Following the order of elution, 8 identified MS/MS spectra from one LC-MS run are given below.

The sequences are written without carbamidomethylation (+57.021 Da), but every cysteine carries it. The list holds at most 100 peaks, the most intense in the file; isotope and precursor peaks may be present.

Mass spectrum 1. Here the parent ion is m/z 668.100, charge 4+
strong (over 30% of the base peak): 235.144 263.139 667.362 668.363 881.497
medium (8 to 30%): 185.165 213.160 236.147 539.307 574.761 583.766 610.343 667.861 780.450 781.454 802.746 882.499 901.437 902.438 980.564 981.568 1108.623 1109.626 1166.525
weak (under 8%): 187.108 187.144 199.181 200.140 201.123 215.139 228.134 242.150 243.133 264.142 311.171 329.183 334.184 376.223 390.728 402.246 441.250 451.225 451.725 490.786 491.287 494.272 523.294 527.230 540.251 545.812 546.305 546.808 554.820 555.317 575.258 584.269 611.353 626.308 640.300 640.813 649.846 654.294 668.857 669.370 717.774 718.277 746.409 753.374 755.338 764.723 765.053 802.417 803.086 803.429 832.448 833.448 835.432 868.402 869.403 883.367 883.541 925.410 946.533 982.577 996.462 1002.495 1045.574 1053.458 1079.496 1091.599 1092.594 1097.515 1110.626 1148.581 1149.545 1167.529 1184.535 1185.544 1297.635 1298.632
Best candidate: YVLTAAHCVDGATSIQVTLGAHNLR picked at isotope +2 (confidence 99%)
Bonds covered: 11 of 24
Measured neutral mass: 2668.371 Da (M+2 peak)
Marked peaks: 235.144 -> a2+ | 881.497 -> y8+ | 263.139 -> b2+ | 1108.623 -> y10+ | 980.564 -> y9+ | 882.499 -> y8+ isotope | 780.450 -> y7+ | 185.165 -> int(VL-CO) | 981.568 -> y9+ isotope | 236.147 -> a2+ isotope | 1109.626 -> y10+ isotope | 802.746 -> y23+++ isotope | 610.343 -> y5+ | 213.160 -> int(VL) | 781.454 -> y7+ isotope | 539.307 -> y4+ | 546.305 -> y10-NH3++ | 441.250 -> y8++ | 390.728 -> y7++ | 803.086 -> y23+++ 2nd isotope | 215.139 -> int(LT) | 242.150 -> int(IQ) | 329.183 -> int(SIQ) | 402.246 -> y3+ | 802.417 -> y23+++ | 1091.599 -> y10-NH3+ | 334.184 -> y6++ | 311.171 -> int(SIQ-H2O) | 187.144 -> int(LT-CO) | 554.820 -> y10++ | 200.140 -> int(QV-CO) | 201.123 -> int(SI) | 264.142 -> b2+ isotope | 490.786 -> y9++ | 1110.626 -> y10+ 2nd isotope | 765.053 -> y22+++ isotope | 835.432 -> y24+++ | 1092.594 -> y10-NH3+ isotope | 546.808 -> y10-NH3++ isotope | 982.577 -> y9+ 2nd isotope | 228.134 -> int(QV) | 764.723 -> y22+++ | 376.223 -> b3+ | 545.812 -> y10-H2O++ | 491.287 -> y9++ isotope

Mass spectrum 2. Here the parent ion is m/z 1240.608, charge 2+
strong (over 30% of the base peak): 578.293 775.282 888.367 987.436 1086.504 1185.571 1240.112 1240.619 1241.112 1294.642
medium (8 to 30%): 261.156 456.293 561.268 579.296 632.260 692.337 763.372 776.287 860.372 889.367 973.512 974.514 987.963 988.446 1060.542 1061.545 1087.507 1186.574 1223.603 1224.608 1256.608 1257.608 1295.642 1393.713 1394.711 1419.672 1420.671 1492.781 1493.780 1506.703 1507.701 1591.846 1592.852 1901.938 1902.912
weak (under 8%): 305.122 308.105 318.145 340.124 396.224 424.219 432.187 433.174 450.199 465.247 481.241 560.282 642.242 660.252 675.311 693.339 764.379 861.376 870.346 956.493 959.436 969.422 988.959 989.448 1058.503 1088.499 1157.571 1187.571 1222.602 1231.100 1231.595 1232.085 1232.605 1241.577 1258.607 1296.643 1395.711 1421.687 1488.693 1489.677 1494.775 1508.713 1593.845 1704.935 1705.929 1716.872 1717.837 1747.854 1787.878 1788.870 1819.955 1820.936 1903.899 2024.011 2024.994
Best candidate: FCQSHDIVVVAYSPIANPGYNK picked at isotope +1 (confidence 99%)
Bonds covered: 16 of 21
Measured neutral mass: 2479.201 Da (M+1 peak)
Marked peaks: 1240.619 -> prec++ isotope | 578.293 -> y5+ | 1241.112 -> prec++ 2nd isotope | 1240.112 -> prec++ | 987.436 -> b8+ | 888.367 -> b7+ | 775.282 -> b6+ | 1086.504 -> b9+ | 1185.571 -> b10+ | 1294.642 -> y12+ | 973.512 -> y9+ | 988.446 -> b8+ isotope | 692.337 -> y6+ | 1060.542 -> y10+ | 579.296 -> y5+ isotope | 1186.574 -> b10+ isotope | 1256.608 -> b11+ | 1492.781 -> y14+ | 1393.713 -> y13+ | 1087.507 -> b9+ isotope | 1223.603 -> y11+ | 1295.642 -> y12+ isotope | 1493.780 -> y14+ isotope | 889.367 -> b7+ isotope | 1591.846 -> y15+ | 763.372 -> y7+ | 1394.711 -> y13+ isotope | 1419.672 -> b12+ | 1592.852 -> y15+ isotope | 974.514 -> y9+ isotope | 1257.608 -> b11+ isotope | 776.287 -> b6+ isotope | 1061.545 -> y10+ isotope | 1506.703 -> b13+ | 261.156 -> y2+ | 860.372 -> a7+ | 561.268 -> y5-NH3+ | 1507.701 -> b13+ isotope | 1224.608 -> y11+ isotope | 632.260 -> a5+ | 1420.671 -> b12+ isotope | 660.252 -> b5+ | 432.187 -> int(NPGY) | 1231.595 -> prec-NH3++ | 675.311 -> y6-NH3+ | 693.339 -> y6+ isotope | 1787.878 -> b16+ | 1488.693 -> b13-H2O+ | 764.379 -> y7+ isotope | 424.219 -> y3+ | 1788.870 -> b16+ isotope | 1819.955 -> y17+ | 1704.935 -> y16+ | 308.105 -> b2+ | 1187.571 -> b10+ 2nd isotope | 1489.677 -> b13-NH3+ | 959.436 -> a8+ | 1705.929 -> y16+ isotope | 989.448 -> b8+ 2nd isotope | 481.241 -> y4+ | 642.242 -> b5-H2O+ | 1593.845 -> y15+ 2nd isotope | 1494.775 -> y14+ 2nd isotope | 396.224 -> int(PIAN) | 1296.643 -> y12+ 2nd isotope | 1395.711 -> y13+ 2nd isotope | 1058.503 -> a9+ | 1508.713 -> b13+ 2nd isotope | 969.422 -> b8-H2O+ | 465.247 -> int(HDIV) | 318.145 -> int(PGY) | 1157.571 -> y21-H2O++ | 1258.607 -> b11+ 2nd isotope | 861.376 -> a7+ isotope | 340.124 -> int(SHD) | 1231.100 -> prec-H2O++

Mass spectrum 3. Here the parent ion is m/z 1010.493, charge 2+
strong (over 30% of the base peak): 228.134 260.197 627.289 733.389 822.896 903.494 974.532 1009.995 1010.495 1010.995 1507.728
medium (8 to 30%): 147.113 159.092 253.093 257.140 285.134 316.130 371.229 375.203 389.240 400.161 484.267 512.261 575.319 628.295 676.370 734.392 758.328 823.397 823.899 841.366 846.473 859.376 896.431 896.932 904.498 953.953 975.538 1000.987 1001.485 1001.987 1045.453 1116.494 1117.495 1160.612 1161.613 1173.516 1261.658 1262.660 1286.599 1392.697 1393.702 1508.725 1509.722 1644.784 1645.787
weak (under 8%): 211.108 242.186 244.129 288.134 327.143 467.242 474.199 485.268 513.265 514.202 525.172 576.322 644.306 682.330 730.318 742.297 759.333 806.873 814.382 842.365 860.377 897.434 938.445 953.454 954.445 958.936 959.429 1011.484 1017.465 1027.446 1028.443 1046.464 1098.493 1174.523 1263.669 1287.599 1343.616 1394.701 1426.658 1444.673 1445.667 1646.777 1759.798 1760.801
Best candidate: INFHDMTWAGLGTWELK picked at isotope +1 (confidence 99%)
Bonds covered: 16 of 16
Measured neutral mass: 2018.971 Da (M+1 peak)
Marked peaks: 1010.495 -> prec++ isotope | 1009.995 -> prec++ | 1010.995 -> prec++ 2nd isotope | 627.289 -> b5+ | 903.494 -> y8+ | 974.532 -> y9+ | 260.197 -> y2+ | 1507.728 -> y13+ | 228.134 -> b2+ | 733.389 -> y6+ | 822.896 -> y14++ | 823.397 -> y14++ isotope | 1261.658 -> y11+ | 1160.612 -> y10+ | 1508.725 -> y13+ isotope | 484.267 -> a4+ | 1392.697 -> y12+ | 159.092 -> imm W | 758.328 -> b6+ | 512.261 -> b4+ | 575.319 -> y4+ | 904.498 -> y8+ isotope | 1262.660 -> y11+ isotope | 1161.613 -> y10+ isotope | 147.113 -> y1+ | 859.376 -> b7+ | 253.093 -> int(HD) | 1116.494 -> b9+ | 1001.485 -> prec-NH3++ | 896.932 -> y15++ isotope | 1393.702 -> y12+ isotope | 975.538 -> y9+ isotope | 896.431 -> y15++ | 400.161 -> int(FHD) | 371.229 -> y3-H2O+ | 285.134 -> int(FH) | 389.240 -> y3+ | 841.366 -> b7-H2O+ | 1173.516 -> b10+ | 734.392 -> y6+ isotope | 1286.599 -> b11+ | 823.899 -> y14++ 2nd isotope | 953.953 -> y16++ isotope | 1509.722 -> y13+ 2nd isotope | 1045.453 -> b8+ | 628.295 -> b5+ isotope | 1001.987 -> prec-NH3++ isotope | 1644.784 -> y14+ | 676.370 -> y5+ | 1645.787 -> y14+ isotope | 1117.495 -> b9+ isotope | 257.140 -> int(FH-CO) | 846.473 -> y7+ | 375.203 -> b3+ | 316.130 -> int(WE) | 1000.987 -> prec-H2O++ | 1027.446 -> b8-H2O+ | 953.454 -> y16++ | 897.434 -> y15++ 2nd isotope | 759.333 -> b6+ isotope | 1287.599 -> b11+ isotope | 1426.658 -> b13-H2O+ | 1759.798 -> b15+ | 860.377 -> b7+ isotope | 1343.616 -> b12+ | 1174.523 -> b10+ isotope | 514.202 -> int(NFHD) | 474.199 -> int(GTWE) | 842.365 -> b7-H2O+ isotope | 513.265 -> b4+ isotope | 1760.801 -> b15+ isotope | 1046.464 -> b8+ isotope | 485.268 -> a4+ isotope | 1444.673 -> b13+ | 1646.777 -> y14+ 2nd isotope | 1394.701 -> y12+ 2nd isotope | 1263.669 -> y11+ 2nd isotope | 288.134 -> int(TW) | 242.186 -> y2-H2O+ | 806.873 -> b14-H2O++ | 1028.443 -> b8-H2O+ isotope | 576.322 -> y4+ isotope | 1017.465 -> a8+ | 814.382 -> y14-NH3++ | 1445.667 -> b13+ isotope | 1098.493 -> b9-H2O+ | 211.108 -> b2-NH3+

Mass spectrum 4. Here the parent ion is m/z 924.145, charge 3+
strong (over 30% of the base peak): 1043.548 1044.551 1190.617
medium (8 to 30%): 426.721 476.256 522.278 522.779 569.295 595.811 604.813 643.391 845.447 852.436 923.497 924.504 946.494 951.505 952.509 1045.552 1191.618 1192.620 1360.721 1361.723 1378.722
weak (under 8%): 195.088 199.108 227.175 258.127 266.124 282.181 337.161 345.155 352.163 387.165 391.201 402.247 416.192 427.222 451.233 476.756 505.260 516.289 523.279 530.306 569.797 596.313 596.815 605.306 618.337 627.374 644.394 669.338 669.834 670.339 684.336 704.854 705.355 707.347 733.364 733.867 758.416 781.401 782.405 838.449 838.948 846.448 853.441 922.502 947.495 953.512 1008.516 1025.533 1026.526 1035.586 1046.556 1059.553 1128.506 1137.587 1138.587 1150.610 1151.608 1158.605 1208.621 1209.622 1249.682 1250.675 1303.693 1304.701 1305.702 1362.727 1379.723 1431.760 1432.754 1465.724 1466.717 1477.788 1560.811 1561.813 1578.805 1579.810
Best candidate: GHAAPALYAVWAEAGLFPTSDLQNLR picked at isotope +2 (confidence 99%)
Bonds covered: 20 of 25
Measured neutral mass: 2769.413 Da (M+2 peak)
Marked peaks: 1043.548 -> y9+ | 1044.551 -> y9+ isotope | 1190.617 -> y10+ | 951.505 -> b10+ | 1191.618 -> y10+ isotope | 1360.721 -> y12+ | 522.278 -> y9++ | 1045.552 -> y9+ 2nd isotope | 952.509 -> b10+ isotope | 1361.723 -> y12+ isotope | 852.436 -> b9+ | 643.391 -> y5+ | 522.779 -> y9++ isotope | 426.721 -> b9++ | 569.295 -> b11++ | 476.256 -> b10++ | 1192.620 -> y10+ 2nd isotope | 946.494 -> y8+ | 604.813 -> b12++ | 595.811 -> y10++ | 845.447 -> y7+ | 387.165 -> int(WAE) | 427.222 -> b9++ isotope | 337.161 -> b4+ | 1303.693 -> y11+ | 853.441 -> b9+ isotope | 618.337 -> b7+ | 569.797 -> b11++ isotope | 781.401 -> b8+ | 596.313 -> y10++ isotope | 733.867 -> b15++ isotope | 1465.724 -> b15+ | 1431.760 -> y13+ | 1362.727 -> y12+ 2nd isotope | 1466.717 -> b15+ isotope | 1304.701 -> y11+ isotope | 733.364 -> b15++ | 669.338 -> b13++ | 1137.587 -> b11+ | 282.181 -> int(PAL) | 266.124 -> b3+ | 953.512 -> b10+ 2nd isotope | 476.756 -> b10++ isotope | 1138.587 -> b11+ isotope | 1432.754 -> y13+ isotope | 1208.621 -> b12+ | 705.355 -> b14++ isotope | 1578.805 -> b16+ | 391.201 -> b8++ | 1305.702 -> y11+ 2nd isotope | 846.448 -> y7+ isotope | 758.416 -> y6+ | 1561.813 -> y14+ isotope | 947.495 -> y8+ isotope | 1026.526 -> y9-NH3+ | 1560.811 -> y14+ | 704.854 -> b14++ | 644.394 -> y5+ isotope | 1046.556 -> y9+ 3rd isotope | 530.306 -> y4+ | 195.088 -> b2+ | 1579.810 -> b16+ isotope | 1209.622 -> b12+ isotope | 199.108 -> int(PT) | 782.405 -> b8+ isotope | 1025.533 -> y9-H2O+ | 523.279 -> y9++ 2nd isotope | 402.247 -> y3+ | 596.815 -> y10++ 2nd isotope

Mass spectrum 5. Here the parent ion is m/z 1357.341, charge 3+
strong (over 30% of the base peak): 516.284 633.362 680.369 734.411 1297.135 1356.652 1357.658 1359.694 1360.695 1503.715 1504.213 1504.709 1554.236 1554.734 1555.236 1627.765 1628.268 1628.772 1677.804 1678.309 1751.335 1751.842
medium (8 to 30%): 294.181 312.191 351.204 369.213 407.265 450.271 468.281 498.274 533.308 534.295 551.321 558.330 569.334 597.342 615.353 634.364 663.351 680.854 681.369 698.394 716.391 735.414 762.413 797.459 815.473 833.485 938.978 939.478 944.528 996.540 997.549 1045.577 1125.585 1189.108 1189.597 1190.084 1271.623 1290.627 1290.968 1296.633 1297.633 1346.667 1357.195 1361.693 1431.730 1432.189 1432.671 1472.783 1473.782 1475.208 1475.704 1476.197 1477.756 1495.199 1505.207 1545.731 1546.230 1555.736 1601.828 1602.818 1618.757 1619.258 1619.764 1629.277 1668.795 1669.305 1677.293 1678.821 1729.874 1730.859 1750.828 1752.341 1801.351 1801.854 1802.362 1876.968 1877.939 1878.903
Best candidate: SIGPLTFVFTGSGNVSQGSQEVFQELPHEYVTPEFLK picked at isotope +1 (confidence 95%)
Bonds covered: 20 of 36
Measured neutral mass: 4069.001 Da (M+1 peak)
Marked peaks: 1628.268 -> y29++ isotope | 1359.694 -> y11+ | 1628.772 -> y29++ 2nd isotope | 633.362 -> y5+ | 1504.213 -> y27++ isotope | 1554.734 -> y28++ isotope | 1360.695 -> y11+ isotope | 1627.765 -> y29++ | 1677.804 -> y30++ isotope | 734.411 -> y6+ | 1503.715 -> y27++ | 1555.236 -> y28++ 2nd isotope | 1504.709 -> y27++ 2nd isotope | 1678.309 -> y30++ 2nd isotope | 1751.335 -> y31++ isotope | 1554.236 -> y28++ | 1751.842 -> y31++ 2nd isotope | 1297.135 -> y22++ isotope | 1296.633 -> y22++ | 996.540 -> y8+ | 1475.704 -> y26++ isotope | 1677.293 -> y30++ | 797.459 -> b8-H2O+ | 1629.277 -> y29++ 3rd isotope | 1750.828 -> y31++ | 1619.764 -> b30++ 2nd isotope | 1876.968 -> y15+ | 1472.783 -> y12+ | 698.394 -> b7-H2O+ | 1619.258 -> b30++ isotope | 634.364 -> y5+ isotope | 1297.633 -> y22++ 2nd isotope | 1361.693 -> y11+ 2nd isotope | 1801.854 -> y32++ isotope | 1555.736 -> y28++ 3rd isotope | 1802.362 -> y32++ 2nd isotope | 294.181 -> int(PLT-H2O) | 615.353 -> y5-H2O+ | 1473.782 -> y12+ isotope | 551.321 -> b6-H2O+ | 1505.207 -> y27++ 3rd isotope | 815.473 -> b8+ | 1678.821 -> y30++ 3rd isotope | 735.414 -> y6+ isotope | 1545.731 -> y28-NH3++ | 1601.828 -> y13+ | 369.213 -> int(GPLT) | 1125.585 -> y9+ | 1189.108 -> y20++ | 407.265 -> y3+ | 569.334 -> b6+ | 468.281 -> b5+ | 1475.208 -> y26++ | 833.485 -> y7+ | 938.978 -> y15++ | 1476.197 -> y26++ 2nd isotope | 1752.341 -> y31++ 3rd isotope | 1668.795 -> y30-NH3++ | 939.478 -> y15++ isotope | 1618.757 -> b30++ | 716.391 -> b7+ | 312.191 -> int(PLT) | 1729.874 -> y14+ | 450.271 -> b5-H2O+ | 1602.818 -> y13+ isotope | 1546.230 -> y28-NH3++ isotope | 1477.756 -> b15+ | 944.528 -> b9-H2O+ | 997.549 -> y8+ isotope | 1045.577 -> b10-H2O+ | 1669.305 -> y30-NH3++ isotope | 558.330 -> int(PLTFV) | 1801.351 -> y32++

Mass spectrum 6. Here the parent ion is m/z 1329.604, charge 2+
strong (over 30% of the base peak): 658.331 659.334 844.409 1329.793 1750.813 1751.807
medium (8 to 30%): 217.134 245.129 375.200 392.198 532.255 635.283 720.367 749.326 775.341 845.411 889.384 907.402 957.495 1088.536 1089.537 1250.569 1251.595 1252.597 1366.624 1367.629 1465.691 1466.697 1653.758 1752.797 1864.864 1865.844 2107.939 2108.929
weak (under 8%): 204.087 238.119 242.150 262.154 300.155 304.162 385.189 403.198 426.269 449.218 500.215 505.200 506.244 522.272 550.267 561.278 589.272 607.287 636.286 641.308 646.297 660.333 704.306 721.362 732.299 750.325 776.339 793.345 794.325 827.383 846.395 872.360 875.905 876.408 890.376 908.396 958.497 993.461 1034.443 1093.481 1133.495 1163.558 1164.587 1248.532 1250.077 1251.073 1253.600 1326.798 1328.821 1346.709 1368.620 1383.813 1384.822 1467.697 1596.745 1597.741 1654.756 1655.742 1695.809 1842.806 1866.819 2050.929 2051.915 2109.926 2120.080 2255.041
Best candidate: GTPFFGGENPGMVDYMIWPWAER picked at isotope +1 (confidence 99%)
Bonds covered: 18 of 22
Measured neutral mass: 2657.193 Da (M+1 peak)
Marked peaks: 658.331 -> y5+ | 844.409 -> y6+ | 1750.813 -> y14+ | 1751.807 -> y14+ isotope | 659.334 -> y5+ isotope | 845.411 -> y6+ isotope | 1366.624 -> y10+ | 1752.797 -> y14+ 2nd isotope | 1251.595 -> y9+ | 1465.691 -> y11+ | 245.129 -> int(PF) | 957.495 -> y7+ | 1367.629 -> y10+ isotope | 635.283 -> int(PFFGGE) | 1088.536 -> y8+ | 217.134 -> int(PF-CO) | 1250.569 -> y21++ isotope | 2108.929 -> y18+ isotope | 1466.697 -> y11+ isotope | 1252.597 -> y9+ isotope | 1864.864 -> y15+ | 375.200 -> y3+ | 907.402 -> b9+ | 2107.939 -> y18+ | 1653.758 -> y13+ | 392.198 -> int(PFF) | 775.341 -> b8-H2O+ | 889.384 -> b9-H2O+ | 532.255 -> b5-H2O+ | 1089.537 -> y8+ isotope | 890.376 -> b9-NH3+ | 1654.756 -> y13+ isotope | 958.497 -> y7+ isotope | 1251.073 -> y21++ 2nd isotope | 589.272 -> b6-H2O+ | 607.287 -> b6+ | 304.162 -> y2+ | 561.278 -> y4+ | 550.267 -> b5+ | 238.119 -> b3-H2O+ | 1250.077 -> y21++ | 1597.741 -> y12+ isotope | 1596.745 -> y12+ | 793.345 -> b8+ | 449.218 -> int(PFFG) | 2109.926 -> y18+ 2nd isotope | 876.408 -> y14++ isotope | 403.198 -> b4+ | 500.215 -> int(PGMVD) | 636.286 -> int(PFFGGE) isotope | 2050.929 -> y17+ | 646.297 -> b7-H2O+ | 641.308 -> y5-NH3+ | 660.333 -> y5+ 2nd isotope | 385.189 -> b4-H2O+ | 776.339 -> b8-H2O+ isotope | 1467.697 -> y11+ 2nd isotope | 522.272 -> a5+ | 827.383 -> y13++ | 1253.600 -> y9+ 2nd isotope | 875.905 -> y14++

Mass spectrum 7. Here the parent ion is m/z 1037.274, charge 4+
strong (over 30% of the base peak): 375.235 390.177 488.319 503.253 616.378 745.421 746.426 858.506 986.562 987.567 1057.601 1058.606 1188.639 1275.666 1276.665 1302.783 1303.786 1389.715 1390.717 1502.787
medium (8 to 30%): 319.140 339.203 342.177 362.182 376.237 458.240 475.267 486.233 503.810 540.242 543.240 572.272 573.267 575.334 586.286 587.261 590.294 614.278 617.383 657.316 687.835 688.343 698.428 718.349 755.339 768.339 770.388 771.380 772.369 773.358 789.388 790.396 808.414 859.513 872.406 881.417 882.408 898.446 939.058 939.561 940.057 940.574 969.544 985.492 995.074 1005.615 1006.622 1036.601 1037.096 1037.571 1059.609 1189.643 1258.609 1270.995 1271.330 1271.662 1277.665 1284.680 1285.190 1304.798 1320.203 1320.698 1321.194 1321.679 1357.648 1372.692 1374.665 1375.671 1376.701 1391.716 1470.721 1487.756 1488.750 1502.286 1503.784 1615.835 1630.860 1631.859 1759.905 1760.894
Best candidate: GFNALSQAN[Deamidated]GLSNVIQSNNLNNIEQLNSMAQLEQIISR picked at isotope +2 (confidence 85%)
Bonds covered: 20 of 37
Measured neutral mass: 4145.067 Da (M+2 peak)
Marked peaks: 1057.601 -> y9+ | 745.421 -> y6+ | 858.506 -> y7+ | 986.562 -> y8+ | 375.235 -> y3+ | 1389.715 -> y12+ | 390.177 -> b4+ | 1275.666 -> y11+ | 1058.606 -> y9+ isotope | 616.378 -> y5+ | 1390.717 -> y12+ isotope | 488.319 -> y4+ | 987.567 -> y8+ isotope | 1188.639 -> y10+ | 1276.665 -> y11+ isotope | 746.426 -> y6+ isotope | 1502.787 -> y13+ | 859.513 -> y7+ isotope | 789.388 -> b8+ | 319.140 -> b3+ | 1374.665 -> b14+ | 1189.643 -> y10+ isotope | 486.233 -> b5-NH3+ | 1375.671 -> b14+ isotope | 1759.905 -> y15+ | 1760.894 -> y15+ isotope | 772.369 -> b8-NH3+ | 790.396 -> b8+ isotope | 1503.784 -> y13+ isotope | 1391.716 -> y12+ 2nd isotope | 590.294 -> b6+ | 1357.648 -> b14-NH3+ | 718.349 -> b7+ | 1630.860 -> y14+ | 1487.756 -> b15+ | 1059.609 -> y9+ 2nd isotope | 617.383 -> y5+ isotope | 1376.701 -> y24-H2O++ | 969.544 -> y8-NH3+ | 1277.665 -> y11+ 2nd isotope | 1372.692 -> y12-NH3+ | 771.380 -> b8-H2O+ | 1631.859 -> y14+ isotope | 573.267 -> b6-NH3+ | 342.177 -> int(NNL) | 1470.721 -> b15-NH3+ | 376.237 -> y3+ isotope | 1488.750 -> b15+ isotope | 362.182 -> a4+

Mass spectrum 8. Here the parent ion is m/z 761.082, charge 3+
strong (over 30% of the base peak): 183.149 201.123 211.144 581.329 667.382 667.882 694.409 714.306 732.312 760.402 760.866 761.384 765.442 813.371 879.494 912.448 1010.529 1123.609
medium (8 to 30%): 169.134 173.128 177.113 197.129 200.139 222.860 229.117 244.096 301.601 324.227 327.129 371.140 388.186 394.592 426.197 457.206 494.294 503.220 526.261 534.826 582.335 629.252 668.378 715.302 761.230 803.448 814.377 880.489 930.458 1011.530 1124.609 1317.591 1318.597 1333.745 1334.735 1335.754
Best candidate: QYLDQTVVPILMNALSYLAK picked at isotope +1 (confidence 85%); or Q[Deamidated]YLDQTVVPILMNALSYLAK (confidence 5%)
A deamidated peptide is hard to tell from a heavier isotope of the unmodified one.
Bonds covered: 8 of 19
Measured neutral mass: 2280.224 Da (M+1 peak)
Marked peaks (top candidate): 879.494 -> y8+ | 183.149 -> int(PI-CO) | 667.382 -> y12++ | 1010.529 -> y9+ | 694.409 -> y6+ | 211.144 -> int(PI) | 1123.609 -> y10+ | 732.312 -> b6-NH3+ | 581.329 -> y5+ | 667.882 -> y12++ isotope | 201.123 -> y2-NH3+ | 765.442 -> y7+ | 324.227 -> int(PIL) | 930.458 -> b8-NH3+ | 1124.609 -> y10+ isotope | 1011.530 -> y9+ isotope | 388.186 -> b3-NH3+ | 1333.745 -> y12+ | 197.129 -> int(VP) | 169.134 -> int(VP-CO) | 582.335 -> y5+ isotope | 229.117 -> int(LD) | 494.294 -> y4+ | 668.378 -> y12++ 2nd isotope | 200.139 -> y2-H2O+

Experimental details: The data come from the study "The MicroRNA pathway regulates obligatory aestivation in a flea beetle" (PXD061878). The analysed material came from Psylliodes chrysocephalus. Protease for the digest: trypsin. Instrument = Q Exactive; fragmentation = HCD.